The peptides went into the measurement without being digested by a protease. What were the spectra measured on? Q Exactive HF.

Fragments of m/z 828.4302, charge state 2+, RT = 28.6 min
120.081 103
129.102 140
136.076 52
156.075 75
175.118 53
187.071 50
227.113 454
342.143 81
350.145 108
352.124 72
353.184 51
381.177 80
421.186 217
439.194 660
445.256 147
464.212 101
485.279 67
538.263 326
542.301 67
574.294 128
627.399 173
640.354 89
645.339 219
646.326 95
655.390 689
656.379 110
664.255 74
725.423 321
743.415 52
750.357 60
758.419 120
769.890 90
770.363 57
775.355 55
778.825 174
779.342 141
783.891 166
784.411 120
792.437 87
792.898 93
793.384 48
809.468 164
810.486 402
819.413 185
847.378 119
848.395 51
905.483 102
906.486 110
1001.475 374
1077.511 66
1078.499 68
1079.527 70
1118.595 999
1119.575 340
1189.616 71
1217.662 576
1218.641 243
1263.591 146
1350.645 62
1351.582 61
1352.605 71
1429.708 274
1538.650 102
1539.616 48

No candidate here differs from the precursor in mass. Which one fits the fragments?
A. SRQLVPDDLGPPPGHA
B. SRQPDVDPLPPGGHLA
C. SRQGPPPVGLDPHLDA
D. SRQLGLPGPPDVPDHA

It's D: SRQLGLPGPPDVPDHA.

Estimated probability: 99%
Peaks accounted for: 1118.595: b11 | 655.390: b6 | 439.194: y4 | 1217.662: b12 | 227.113: y2 | 1001.475: y10 | 538.263: y5 | 421.186: y4-H2O | 819.413: p-H2O²⁺ | 783.891: b15²⁺ | 809.468: b8 | 445.256: b9-NH3²⁺ | 847.378: y8 | 350.145: int(PDH) | 464.212: int(PGPPD) | 792.437: b8-NH3 | 342.143: y3 | 485.279: b4 | 542.301: b5 | 750.357: y7